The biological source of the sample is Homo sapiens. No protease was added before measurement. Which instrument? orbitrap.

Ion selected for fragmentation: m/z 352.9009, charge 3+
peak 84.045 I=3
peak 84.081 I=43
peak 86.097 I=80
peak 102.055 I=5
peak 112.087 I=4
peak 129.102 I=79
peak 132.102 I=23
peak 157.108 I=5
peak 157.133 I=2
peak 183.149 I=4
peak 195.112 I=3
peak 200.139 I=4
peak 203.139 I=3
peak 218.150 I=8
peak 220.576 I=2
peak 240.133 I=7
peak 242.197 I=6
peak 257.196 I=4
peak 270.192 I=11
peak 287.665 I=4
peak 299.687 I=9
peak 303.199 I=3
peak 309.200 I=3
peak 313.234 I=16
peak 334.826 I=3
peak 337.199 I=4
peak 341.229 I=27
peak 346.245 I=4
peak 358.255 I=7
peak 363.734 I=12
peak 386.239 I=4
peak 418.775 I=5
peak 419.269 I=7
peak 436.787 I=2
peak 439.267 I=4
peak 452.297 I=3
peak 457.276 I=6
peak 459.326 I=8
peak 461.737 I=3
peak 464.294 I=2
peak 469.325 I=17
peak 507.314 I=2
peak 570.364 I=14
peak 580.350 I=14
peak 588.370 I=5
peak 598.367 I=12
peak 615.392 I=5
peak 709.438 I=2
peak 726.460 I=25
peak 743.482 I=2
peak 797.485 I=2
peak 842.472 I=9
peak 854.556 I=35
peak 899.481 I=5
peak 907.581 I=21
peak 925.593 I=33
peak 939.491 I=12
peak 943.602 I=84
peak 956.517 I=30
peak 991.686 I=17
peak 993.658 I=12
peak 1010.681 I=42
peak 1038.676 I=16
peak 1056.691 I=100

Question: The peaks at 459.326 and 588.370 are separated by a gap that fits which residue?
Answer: Observed difference: 129.044. Matching residue: glutamate (E). Residue mass: 129.043.

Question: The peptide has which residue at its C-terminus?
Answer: It is leucine or isoleucine (L/I).

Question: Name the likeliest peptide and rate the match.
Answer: RIAKEKKAL
How sure: high

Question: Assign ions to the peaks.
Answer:
ion	m/z
precursor	1056.691
imm L/I	86.097
imm K-NH3	84.081
b(7)	854.556
b(8)	925.593
b(3)	341.229
b(6)	726.460
y(1)	132.102
b(8)-H2O	907.581
b(4)	469.325
a(3)	313.234
y(5)-H2O	570.364
b(5)-H2O	580.350
b(6)++	363.734
b(5)	598.367
b(2)	270.192
b(5)++	299.687
y(4)	459.326
b(7)-NH3++	419.269
int(AKEK)	457.276
a(2)	242.197
y(5)	588.370
b(7)-H2O++	418.775
imm E	102.055
imm R-NH3	112.087
int(AK)	200.139
int(KK)	257.196
int(KEK)	386.239
y(2)	203.139
imm E-H2O	84.045
b(4)-NH3	452.297
b(6)-NH3	709.438

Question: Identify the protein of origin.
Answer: E1A-binding protein p400 (EP400, Q96L91), residues 2521 to 2529.

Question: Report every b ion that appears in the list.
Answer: b2, b3, b4, b5, b6, b7 and b8.